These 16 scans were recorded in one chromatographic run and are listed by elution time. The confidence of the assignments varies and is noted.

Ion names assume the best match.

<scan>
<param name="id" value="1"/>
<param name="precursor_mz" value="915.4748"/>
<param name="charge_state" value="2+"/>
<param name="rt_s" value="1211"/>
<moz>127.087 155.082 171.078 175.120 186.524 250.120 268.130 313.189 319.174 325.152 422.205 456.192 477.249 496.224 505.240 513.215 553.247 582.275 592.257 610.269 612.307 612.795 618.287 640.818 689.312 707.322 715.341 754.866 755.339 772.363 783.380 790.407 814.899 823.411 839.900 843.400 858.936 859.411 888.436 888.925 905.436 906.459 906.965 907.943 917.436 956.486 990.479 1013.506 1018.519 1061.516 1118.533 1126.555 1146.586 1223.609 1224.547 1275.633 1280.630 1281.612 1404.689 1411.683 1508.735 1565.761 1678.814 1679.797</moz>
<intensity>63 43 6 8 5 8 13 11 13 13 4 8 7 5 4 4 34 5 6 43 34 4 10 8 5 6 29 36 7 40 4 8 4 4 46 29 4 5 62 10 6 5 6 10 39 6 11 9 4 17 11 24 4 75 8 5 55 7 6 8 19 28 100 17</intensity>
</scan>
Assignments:
| m/z | ion |
|---|---|
| 175.12 | y1 |
| 790.41 | y6 |
| 905.44 | y7 |
| 1018.52 | y8 |
| 1146.59 | y9 |
| 1275.63 | y10 |
| 1404.69 | y11 |
| 823.41 | y13 2+ |
| 858.94 | y14 2+ |
| 313.19 | b3 |
| 814.90 | y13-NH3 2+ |
| 906.46 | prec-H2O 2+ |
| 906.97 | prec-NH3 2+ |
Putative IDs:
  IAQLEEQLDNETK(+14.02)ER: very low
  IAQLEEQLDNETKE(+14.02)R: very low
  IAQLEEQLDNE(+14.02)TKER: very low

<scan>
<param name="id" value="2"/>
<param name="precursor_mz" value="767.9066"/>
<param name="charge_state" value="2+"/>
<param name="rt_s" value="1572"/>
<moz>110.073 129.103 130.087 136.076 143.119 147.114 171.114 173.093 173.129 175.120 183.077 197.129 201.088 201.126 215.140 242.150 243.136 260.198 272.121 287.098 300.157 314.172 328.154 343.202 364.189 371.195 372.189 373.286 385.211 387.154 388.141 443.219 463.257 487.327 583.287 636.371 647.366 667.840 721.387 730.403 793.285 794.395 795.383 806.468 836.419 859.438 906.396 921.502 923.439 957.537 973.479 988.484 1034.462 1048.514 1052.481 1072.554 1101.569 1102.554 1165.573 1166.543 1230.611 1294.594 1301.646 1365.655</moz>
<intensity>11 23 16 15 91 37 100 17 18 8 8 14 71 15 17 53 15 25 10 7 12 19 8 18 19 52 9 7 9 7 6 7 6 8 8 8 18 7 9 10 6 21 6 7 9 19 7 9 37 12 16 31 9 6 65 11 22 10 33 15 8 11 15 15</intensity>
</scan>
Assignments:
| m/z | ion |
|---|---|
| 147.11 | y1 |
| 721.39 | y7 |
| 836.42 | y8 |
| 973.48 | y9 |
| 1072.55 | y10 |
| 667.84 | y12 2+ |
| 201.13 | b2 |
| 364.19 | b3 |
| 463.26 | b4 |
| 129.10 | y1-H2O |
| 130.09 | y1-NH3 |
| 173.13 | a2 |
| 110.07 | immonium H |
| 136.08 | immonium Y |
Putative IDs:
  TVYVVHDGFEGLAK: fairly high
Formula: C71H107N17O21
Cleavage: one end was not made by the enzyme

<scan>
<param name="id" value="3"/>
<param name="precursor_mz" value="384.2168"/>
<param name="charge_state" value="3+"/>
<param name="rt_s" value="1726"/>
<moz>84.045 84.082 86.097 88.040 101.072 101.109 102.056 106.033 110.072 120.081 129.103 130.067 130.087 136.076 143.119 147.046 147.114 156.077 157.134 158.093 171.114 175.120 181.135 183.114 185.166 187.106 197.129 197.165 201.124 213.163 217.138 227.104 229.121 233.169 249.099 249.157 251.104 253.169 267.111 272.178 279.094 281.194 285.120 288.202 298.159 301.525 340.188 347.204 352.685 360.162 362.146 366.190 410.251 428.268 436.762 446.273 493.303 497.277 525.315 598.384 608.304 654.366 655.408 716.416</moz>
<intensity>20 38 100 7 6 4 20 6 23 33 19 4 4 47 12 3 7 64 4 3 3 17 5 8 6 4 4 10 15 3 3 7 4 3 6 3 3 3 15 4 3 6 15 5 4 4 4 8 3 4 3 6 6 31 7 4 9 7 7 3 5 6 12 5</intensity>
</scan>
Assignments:
| m/z | ion |
|---|---|
| 156.08 | y1 |
| 285.12 | y2 |
| 497.28 | y4 |
| 158.09 | b2 2+ |
| 428.27 | b3 |
| 525.32 | b4 |
| 654.37 | b5 |
| 267.11 | y2-H2O |
| 608.30 | y5-H2O |
| 298.16 | b2-NH3 |
| 410.25 | b3-H2O |
| 101.11 | a1 |
| 185.17 | internal LV-CO |
| 201.12 | internal VE-CO |
| 213.16 | internal LV |
| 227.10 | internal PE |
| 229.12 | internal VE |
| 340.19 | internal LPE |
| 84.05 | immonium E-H2O |
| 84.08 | immonium K-NH3 |
| 86.10 | immonium L/I |
| 102.06 | immonium E |
| 110.07 | immonium H |
Putative IDs:
  KWLPELVEH: high
Formula: C55H83N13O14
Cleavage: one end was not made by the enzyme

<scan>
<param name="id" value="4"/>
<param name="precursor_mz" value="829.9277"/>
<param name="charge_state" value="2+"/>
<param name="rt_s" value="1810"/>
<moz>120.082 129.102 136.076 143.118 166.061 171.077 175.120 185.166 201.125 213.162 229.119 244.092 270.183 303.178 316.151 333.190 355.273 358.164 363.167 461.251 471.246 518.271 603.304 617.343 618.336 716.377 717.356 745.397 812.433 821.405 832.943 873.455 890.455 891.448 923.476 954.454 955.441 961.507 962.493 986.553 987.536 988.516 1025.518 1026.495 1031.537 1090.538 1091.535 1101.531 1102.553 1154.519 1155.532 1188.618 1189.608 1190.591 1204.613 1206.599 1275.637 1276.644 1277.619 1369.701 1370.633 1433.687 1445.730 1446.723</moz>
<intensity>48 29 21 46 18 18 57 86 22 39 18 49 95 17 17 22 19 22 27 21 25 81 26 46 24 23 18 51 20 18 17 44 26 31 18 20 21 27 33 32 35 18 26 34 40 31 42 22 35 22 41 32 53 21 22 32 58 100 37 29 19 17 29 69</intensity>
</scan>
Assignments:
| m/z | ion |
|---|---|
| 175.12 | y1 |
| 303.18 | y3 |
| 923.48 | y9 |
| 1206.60 | y12 |
| 821.41 | prec-NH3 2+ |
| 120.08 | immonium F |
| 136.08 | immonium Y |
Putative IDs:
  K(+14.02)FYGPEGPYGVFAGR: low

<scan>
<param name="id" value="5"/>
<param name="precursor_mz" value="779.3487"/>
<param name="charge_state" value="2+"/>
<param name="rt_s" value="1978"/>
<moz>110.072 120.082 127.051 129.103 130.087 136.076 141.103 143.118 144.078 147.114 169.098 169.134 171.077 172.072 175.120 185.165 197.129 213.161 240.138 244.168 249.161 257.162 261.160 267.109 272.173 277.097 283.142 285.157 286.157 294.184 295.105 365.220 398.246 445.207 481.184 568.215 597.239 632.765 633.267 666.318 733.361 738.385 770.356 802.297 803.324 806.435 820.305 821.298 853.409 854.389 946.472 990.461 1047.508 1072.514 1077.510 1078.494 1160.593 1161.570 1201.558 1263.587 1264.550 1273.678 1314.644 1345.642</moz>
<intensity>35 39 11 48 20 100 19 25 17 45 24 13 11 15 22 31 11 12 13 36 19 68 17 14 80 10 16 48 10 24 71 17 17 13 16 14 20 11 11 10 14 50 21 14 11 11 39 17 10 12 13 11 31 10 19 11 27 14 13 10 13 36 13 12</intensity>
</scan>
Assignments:
| m/z | ion |
|---|---|
| 147.11 | y1 |
| 294.18 | y2 |
| 365.22 | y3 |
| 738.39 | y6 |
| 853.41 | y7 |
| 990.46 | y8 |
| 1077.51 | y9 |
| 1263.59 | y10 |
| 295.11 | b2 |
| 481.18 | b3 |
| 568.22 | b4 |
| 820.31 | b6 |
| 597.24 | b9 2+ |
| 632.77 | b10 2+ |
| 129.10 | y1-H2O |
| 130.09 | y1-NH3 |
| 277.10 | b2-H2O |
| 802.30 | b6-H2O |
| 267.11 | a2 |
| 110.07 | immonium H |
| 120.08 | immonium F |
| 633.27 | b10 2+ M+1 |
Putative IDs:
  (+27.99)-EHWSHDPFEAFK: medium

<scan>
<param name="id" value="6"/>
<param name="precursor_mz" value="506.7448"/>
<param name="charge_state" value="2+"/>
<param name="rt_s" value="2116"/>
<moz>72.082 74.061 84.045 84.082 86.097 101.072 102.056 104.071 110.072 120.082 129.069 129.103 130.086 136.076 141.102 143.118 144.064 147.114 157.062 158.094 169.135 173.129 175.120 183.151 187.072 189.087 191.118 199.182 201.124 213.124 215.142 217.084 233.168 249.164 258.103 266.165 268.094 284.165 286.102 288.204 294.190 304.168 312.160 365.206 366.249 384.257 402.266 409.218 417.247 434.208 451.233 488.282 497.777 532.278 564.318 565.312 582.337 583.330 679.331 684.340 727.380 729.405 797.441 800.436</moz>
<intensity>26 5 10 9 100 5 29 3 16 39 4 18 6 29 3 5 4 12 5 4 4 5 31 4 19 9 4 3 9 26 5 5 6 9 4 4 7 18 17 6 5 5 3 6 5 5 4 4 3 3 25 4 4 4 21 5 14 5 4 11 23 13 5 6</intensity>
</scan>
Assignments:
| m/z | ion |
|---|---|
| 175.12 | y1 |
| 451.23 | y3 |
| 564.32 | y4 |
| 727.38 | y5 |
| 157.06 | b2 |
| 286.10 | b3 |
| 158.09 | y1-NH3 |
| 434.21 | y3-NH3 |
| 268.09 | b3-H2O |
| 187.07 | internal GE |
| 84.05 | immonium E-H2O |
| 86.10 | immonium L/I |
| 102.06 | immonium E |
| 120.08 | immonium F |
| 136.08 | immonium Y |
Putative IDs:
  (+27.99)-AGEYIFER: fairly high
Formula: C46H65N11O15

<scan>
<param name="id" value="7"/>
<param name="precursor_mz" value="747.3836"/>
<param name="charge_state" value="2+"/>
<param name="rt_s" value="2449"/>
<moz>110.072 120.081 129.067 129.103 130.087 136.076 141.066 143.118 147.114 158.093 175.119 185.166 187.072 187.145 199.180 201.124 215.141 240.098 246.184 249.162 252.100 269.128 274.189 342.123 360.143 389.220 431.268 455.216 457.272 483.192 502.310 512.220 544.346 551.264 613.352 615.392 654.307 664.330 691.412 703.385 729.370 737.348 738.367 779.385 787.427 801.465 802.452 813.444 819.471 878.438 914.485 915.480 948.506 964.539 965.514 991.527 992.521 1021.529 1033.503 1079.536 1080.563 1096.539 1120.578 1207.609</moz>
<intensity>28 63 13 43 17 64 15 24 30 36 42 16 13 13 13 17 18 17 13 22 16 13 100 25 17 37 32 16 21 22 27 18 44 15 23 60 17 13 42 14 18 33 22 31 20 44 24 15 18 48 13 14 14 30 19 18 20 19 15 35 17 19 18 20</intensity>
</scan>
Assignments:
| m/z | ion |
|---|---|
| 147.11 | y1 |
| 246.18 | y2 |
| 457.27 | y5 |
| 787.43 | y9 |
| 1021.53 | y11 |
| 360.14 | b3 |
| 129.10 | y1-H2O |
| 130.09 | y1-NH3 |
| 455.22 | b4-H2O |
| 738.37 | prec-H2O 2+ |
| 120.08 | immonium F |
Putative IDs:
  (+27.99)-TETISFGSVSPGGVK: low

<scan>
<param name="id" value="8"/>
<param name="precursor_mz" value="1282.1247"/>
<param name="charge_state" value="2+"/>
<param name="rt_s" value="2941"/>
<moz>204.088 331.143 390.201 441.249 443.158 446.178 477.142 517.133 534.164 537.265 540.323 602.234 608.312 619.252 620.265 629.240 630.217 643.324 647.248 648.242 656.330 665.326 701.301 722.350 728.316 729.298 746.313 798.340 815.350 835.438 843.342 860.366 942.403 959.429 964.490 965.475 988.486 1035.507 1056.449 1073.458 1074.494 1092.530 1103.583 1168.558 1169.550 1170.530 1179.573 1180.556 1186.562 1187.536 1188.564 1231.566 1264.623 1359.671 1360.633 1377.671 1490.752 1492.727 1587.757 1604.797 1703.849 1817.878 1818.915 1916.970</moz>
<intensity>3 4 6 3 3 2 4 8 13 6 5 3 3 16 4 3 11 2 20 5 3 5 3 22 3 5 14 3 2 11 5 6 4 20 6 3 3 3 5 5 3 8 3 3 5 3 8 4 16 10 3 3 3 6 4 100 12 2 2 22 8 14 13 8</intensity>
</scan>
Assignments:
| m/z | ion |
|---|---|
| 390.20 | y4 |
| 537.27 | y5 |
| 608.31 | y6 |
| 665.33 | y7 |
| 722.35 | y8 |
| 835.44 | y9 |
| 964.49 | y10 |
| 1035.51 | y11 |
| 1092.53 | y12 |
| 1179.57 | y13 |
| 1377.67 | y15 |
| 1490.75 | y16 |
| 1604.80 | y17 |
| 1703.85 | y18 |
| 1817.88 | y19 |
| 1916.97 | y20 |
| 477.14 | b4 |
| 534.16 | b5 |
| 647.25 | b6 |
| 746.31 | b7 |
| 860.37 | b8 |
| 959.43 | b9 |
| 1073.46 | b10 |
| 1186.56 | b11 |
| 1359.67 | y15-H2O |
| 1360.63 | y15-NH3 |
| 1587.76 | y17-NH3 |
| 629.24 | b6-H2O |
| 728.32 | b7-H2O |
| 843.34 | b8-NH3 |
| 942.40 | b9-NH3 |
| 1056.45 | b10-NH3 |
| 1168.56 | b11-H2O |
| 619.25 | a6 |
| 331.14 | internal C(+57.02)GI |
| 441.25 | internal NVNI |
Putative IDs:
  (+57.02)-GSDC(+57.02)GIVNVNIPTSGAEIGGAFGGEK: low
  GSD(+57.02)C(+57.02)GIVNVNIPTSGAEIGGAFGGEK: very low

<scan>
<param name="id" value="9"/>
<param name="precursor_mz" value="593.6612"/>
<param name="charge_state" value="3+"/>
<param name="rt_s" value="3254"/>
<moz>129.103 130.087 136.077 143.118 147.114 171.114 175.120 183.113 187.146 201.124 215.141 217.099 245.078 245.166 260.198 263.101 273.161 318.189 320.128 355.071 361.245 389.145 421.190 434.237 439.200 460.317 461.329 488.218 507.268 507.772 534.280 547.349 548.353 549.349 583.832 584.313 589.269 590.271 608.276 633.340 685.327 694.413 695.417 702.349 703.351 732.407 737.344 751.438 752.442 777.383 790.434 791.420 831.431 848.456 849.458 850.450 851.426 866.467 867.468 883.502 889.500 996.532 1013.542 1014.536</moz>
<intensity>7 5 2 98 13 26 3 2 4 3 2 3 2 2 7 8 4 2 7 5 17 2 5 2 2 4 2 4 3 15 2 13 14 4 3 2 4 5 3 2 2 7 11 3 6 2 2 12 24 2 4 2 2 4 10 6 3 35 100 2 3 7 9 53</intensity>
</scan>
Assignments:
| m/z | ion |
|---|---|
| 147.11 | y1 |
| 260.20 | y2 |
| 187.15 | y3 2+ |
| 460.32 | y4 |
| 790.43 | y7 |
| 889.50 | y8 |
| 215.14 | b2 |
| 777.38 | b8 |
| 129.10 | y1-H2O |
| 130.09 | y1-NH3 |
| 702.35 | b7-H2O |
| 136.08 | immonium Y |
Putative IDs:
  ITGGDIYGIVSENSLIK: fairly high
Formula: C79H131N19O27
Cleavage: one end was not made by the enzyme

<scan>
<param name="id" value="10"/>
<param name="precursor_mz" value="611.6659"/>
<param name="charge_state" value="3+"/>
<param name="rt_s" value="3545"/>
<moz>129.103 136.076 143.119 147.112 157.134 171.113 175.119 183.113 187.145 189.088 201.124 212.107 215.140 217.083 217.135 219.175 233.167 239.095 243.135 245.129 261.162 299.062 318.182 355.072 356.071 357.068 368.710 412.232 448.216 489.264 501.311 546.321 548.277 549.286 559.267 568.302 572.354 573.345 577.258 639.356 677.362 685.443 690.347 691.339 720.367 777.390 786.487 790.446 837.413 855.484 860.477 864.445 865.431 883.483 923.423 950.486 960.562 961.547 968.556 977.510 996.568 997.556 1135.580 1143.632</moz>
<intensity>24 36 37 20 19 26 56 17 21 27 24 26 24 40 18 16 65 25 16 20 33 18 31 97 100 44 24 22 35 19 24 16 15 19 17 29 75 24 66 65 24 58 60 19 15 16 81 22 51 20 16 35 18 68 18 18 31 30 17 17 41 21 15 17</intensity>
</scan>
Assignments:
| m/z | ion |
|---|---|
| 175.12 | y1 |
| 448.22 | y4 |
| 577.26 | y5 |
| 690.35 | y6 |
| 837.41 | y7 |
| 549.29 | y9 2+ |
| 639.36 | b6 |
| 368.71 | b7 2+ |
| 883.48 | b8 |
| 996.57 | b9 |
| 1143.63 | b10 |
| 855.48 | a8 |
| 412.23 | internal TRPG |
Putative IDs:
  (+57.02)-GTRPGIPFLFLEASDR: low

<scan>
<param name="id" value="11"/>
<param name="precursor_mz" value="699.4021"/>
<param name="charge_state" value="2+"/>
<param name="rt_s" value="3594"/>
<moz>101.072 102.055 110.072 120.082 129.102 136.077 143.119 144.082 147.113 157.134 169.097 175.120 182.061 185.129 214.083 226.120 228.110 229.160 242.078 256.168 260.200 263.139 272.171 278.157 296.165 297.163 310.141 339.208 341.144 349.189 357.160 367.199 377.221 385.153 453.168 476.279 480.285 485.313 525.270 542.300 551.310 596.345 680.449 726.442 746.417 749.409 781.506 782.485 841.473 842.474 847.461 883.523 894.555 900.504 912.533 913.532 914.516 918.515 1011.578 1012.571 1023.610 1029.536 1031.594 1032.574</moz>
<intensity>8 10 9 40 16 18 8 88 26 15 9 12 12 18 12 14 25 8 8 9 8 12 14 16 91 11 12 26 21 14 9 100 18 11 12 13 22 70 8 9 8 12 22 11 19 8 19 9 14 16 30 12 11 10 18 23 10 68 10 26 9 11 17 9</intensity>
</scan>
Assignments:
| m/z | ion |
|---|---|
| 147.11 | y1 |
| 278.16 | y2 |
| 377.22 | y3 |
| 746.42 | y7 |
| 847.46 | y8 |
| 918.52 | y9 |
| 1031.59 | y10 |
| 296.17 | b3 |
| 367.20 | b4 |
| 480.29 | b5 |
| 551.31 | b6 |
| 129.10 | y1-H2O |
| 900.50 | y9-H2O |
| 349.19 | b4-H2O |
| 226.12 | internal GPA |
| 256.17 | internal ALA |
Putative IDs:
  (+27.99)-LGPALATGNVVVMK: fairly high
Formula: C62H108N16O18S

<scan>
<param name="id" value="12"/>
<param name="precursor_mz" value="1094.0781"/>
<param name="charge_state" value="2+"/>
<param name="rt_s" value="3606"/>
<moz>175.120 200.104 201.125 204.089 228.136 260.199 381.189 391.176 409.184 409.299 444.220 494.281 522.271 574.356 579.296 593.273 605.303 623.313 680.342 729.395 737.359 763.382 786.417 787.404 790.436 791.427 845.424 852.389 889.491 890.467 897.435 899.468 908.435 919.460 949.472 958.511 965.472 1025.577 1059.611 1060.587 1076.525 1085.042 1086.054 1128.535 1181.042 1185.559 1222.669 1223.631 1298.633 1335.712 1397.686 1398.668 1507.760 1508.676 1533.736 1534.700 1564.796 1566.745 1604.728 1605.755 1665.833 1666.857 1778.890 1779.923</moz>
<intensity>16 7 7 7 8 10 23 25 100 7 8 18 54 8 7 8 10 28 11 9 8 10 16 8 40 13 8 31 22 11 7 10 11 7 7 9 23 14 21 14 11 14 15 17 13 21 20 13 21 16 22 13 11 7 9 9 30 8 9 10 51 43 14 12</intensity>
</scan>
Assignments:
| m/z | ion |
|---|---|
| 260.20 | y2 |
| 574.36 | y5 |
| 790.44 | y7 |
| 889.49 | y8 |
| 1059.61 | y10 |
| 1222.67 | y11 |
| 1564.80 | y15 |
| 958.51 | y18 2+ |
| 409.18 | b4 |
| 522.27 | b5 |
| 623.31 | b6 |
| 680.34 | b7 |
| 737.36 | b8 |
| 852.39 | b9 |
| 965.47 | b10 |
| 1128.54 | b11 |
| 1185.56 | b12 |
| 593.27 | b12 2+ |
| 1298.63 | b13 |
| 1397.69 | b14 |
| 391.18 | b4-H2O |
| 605.30 | b6-H2O |
| 381.19 | a4 |
| 1085.04 | prec-H2O 2+ |
| 201.13 | internal SL |
Putative IDs:
  (+27.99)-VGSHITGGDIYGIVSENSLIK: medium

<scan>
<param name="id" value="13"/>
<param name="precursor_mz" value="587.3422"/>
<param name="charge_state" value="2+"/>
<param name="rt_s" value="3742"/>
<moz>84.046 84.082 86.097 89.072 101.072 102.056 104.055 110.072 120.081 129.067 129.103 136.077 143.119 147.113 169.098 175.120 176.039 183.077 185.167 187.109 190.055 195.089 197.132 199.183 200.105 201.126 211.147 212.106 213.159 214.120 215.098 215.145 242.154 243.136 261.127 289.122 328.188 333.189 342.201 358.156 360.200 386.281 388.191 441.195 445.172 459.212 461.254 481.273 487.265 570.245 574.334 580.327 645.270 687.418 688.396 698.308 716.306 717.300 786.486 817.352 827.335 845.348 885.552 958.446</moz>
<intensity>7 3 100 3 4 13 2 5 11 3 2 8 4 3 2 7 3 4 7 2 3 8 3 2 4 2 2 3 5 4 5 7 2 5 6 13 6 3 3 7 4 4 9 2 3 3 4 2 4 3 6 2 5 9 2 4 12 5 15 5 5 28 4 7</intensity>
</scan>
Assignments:
| m/z | ion |
|---|---|
| 175.12 | y1 |
| 333.19 | y3 |
| 461.25 | y4 |
| 574.33 | y5 |
| 687.42 | y6 |
| 786.49 | y7 |
| 885.55 | y8 |
| 176.04 | b1 |
| 289.12 | b2 |
| 388.19 | b3 |
| 487.27 | b4 |
| 261.13 | a2 |
| 360.20 | a3 |
| 185.17 | internal LV-CO |
| 213.16 | internal LV |
| 84.05 | immonium Q-NH3 |
| 86.10 | immonium L/I |
| 101.07 | immonium Q |
| 104.06 | immonium M |
Putative IDs:
  (+27.99)-M(+15.99)LVVLLQGTR: fairly high
Formula: C51H92N14O15S

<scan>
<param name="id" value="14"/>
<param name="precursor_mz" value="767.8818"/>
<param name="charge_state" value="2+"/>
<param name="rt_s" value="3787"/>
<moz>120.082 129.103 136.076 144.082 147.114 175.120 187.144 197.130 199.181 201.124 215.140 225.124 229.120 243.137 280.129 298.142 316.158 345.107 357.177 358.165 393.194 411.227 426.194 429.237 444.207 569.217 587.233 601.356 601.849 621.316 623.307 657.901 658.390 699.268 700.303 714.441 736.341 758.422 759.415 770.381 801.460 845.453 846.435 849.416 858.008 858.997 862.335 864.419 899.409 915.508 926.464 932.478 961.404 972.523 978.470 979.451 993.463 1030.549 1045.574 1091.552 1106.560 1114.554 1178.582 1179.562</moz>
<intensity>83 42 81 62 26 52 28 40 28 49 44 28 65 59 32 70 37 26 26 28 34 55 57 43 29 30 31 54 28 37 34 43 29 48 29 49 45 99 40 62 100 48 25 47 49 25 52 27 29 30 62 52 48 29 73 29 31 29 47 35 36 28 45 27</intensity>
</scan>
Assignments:
| m/z | ion |
|---|---|
| 175.12 | y1 |
| 393.19 | y3 |
| 621.32 | y5 |
| 736.34 | y6 |
| 849.42 | y7 |
| 978.47 | y8 |
| 1091.55 | y9 |
| 1178.58 | y10 |
| 229.12 | b2 |
| 357.18 | b3 |
| 444.21 | b4 |
| 426.19 | b4-H2O |
| 201.12 | a2 |
| 358.17 | internal EID |
Putative IDs:
  (+27.99)-TVQSLEIDLDSMR: medium

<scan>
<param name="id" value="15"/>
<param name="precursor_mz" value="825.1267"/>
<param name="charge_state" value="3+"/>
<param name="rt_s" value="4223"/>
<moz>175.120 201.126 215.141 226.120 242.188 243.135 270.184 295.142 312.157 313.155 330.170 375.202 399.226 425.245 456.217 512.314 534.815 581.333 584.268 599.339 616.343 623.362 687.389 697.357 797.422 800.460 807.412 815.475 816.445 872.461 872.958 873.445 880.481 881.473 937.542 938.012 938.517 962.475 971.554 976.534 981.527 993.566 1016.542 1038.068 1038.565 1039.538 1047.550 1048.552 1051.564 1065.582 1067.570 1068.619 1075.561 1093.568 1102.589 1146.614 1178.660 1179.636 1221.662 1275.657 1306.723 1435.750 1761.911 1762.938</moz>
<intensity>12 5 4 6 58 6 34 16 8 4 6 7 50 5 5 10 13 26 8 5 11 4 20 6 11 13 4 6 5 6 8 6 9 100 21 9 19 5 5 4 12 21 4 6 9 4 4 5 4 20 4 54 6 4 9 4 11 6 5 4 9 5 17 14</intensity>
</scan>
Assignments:
| m/z | ion |
|---|---|
| 175.12 | y1 |
| 375.20 | y3 |
| 616.34 | y6 |
| 687.39 | y7 |
| 800.46 | y8 |
| 1065.58 | y10 |
| 1178.66 | y11 |
| 1306.72 | y12 |
| 1435.75 | y13 |
| 797.42 | y15 2+ |
| 1761.91 | y17 |
| 881.47 | y17 2+ |
| 938.01 | y18 2+ |
| 981.53 | y19 2+ |
| 1038.07 | y20 2+ |
| 1102.59 | y21 2+ |
| 270.18 | b2 |
| 399.23 | b3 |
| 512.31 | b4 |
| 599.34 | b5 |
| 1038.57 | b10 |
| 1047.55 | y10-H2O |
| 1048.55 | y10-NH3 |
| 872.46 | y17-H2O 2+ |
| 872.96 | y17-NH3 2+ |
| 1093.57 | y21-H2O 2+ |
| 581.33 | b5-H2O |
| 242.19 | a2 |
| 215.14 | internal LE-CO |
| 243.14 | internal LE |
| 584.27 | internal PASAEQ |
| 938.52 | y18 2+ M+1 |
Putative IDs:
  (+57.02)-VLELSIPASAEQIQHLAGAIAER: medium

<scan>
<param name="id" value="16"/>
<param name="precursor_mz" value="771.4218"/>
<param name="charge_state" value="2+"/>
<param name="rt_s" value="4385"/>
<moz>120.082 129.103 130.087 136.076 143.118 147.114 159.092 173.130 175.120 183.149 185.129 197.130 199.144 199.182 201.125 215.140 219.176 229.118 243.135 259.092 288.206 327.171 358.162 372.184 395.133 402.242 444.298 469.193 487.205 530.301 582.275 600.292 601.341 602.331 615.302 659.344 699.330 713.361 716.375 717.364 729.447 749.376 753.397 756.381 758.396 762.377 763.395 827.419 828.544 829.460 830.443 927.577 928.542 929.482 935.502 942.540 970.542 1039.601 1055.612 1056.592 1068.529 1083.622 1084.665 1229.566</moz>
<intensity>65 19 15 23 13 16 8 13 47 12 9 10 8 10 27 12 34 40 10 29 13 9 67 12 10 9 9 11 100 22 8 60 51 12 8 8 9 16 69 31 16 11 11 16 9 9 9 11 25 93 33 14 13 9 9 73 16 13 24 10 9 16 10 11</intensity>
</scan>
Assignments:
| m/z | ion |
|---|---|
| 175.12 | y1 |
| 288.21 | y2 |
| 530.30 | y4 |
| 601.34 | y5 |
| 716.38 | y6 |
| 829.46 | y7 |
| 942.54 | y8 |
| 1055.61 | y9 |
| 229.12 | b2 |
| 358.16 | b3 |
| 487.21 | b4 |
| 600.29 | b5 |
| 713.36 | b6 |
| 699.33 | y6-NH3 |
| 469.19 | b4-H2O |
| 582.28 | b5-H2O |
| 201.13 | a2 |
| 215.14 | internal LE-CO |
| 243.14 | internal LE |
| 259.09 | internal EE |
Putative IDs:
  (+27.99)-SLEELLLDANQLR: fairly high
Formula: C66H112N18O24

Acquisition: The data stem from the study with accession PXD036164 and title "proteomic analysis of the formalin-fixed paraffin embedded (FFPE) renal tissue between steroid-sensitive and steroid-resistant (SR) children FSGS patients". Derived from Homo sapiens. The sample: material: kidney biopsy, formalin-fixed paraffin-embedded; clinical group: focal segmental glomerulosclerosis (children). Peptides were generated by digestion with trypsin. MS/MS on Q Exactive HF, fragmentation by HCD.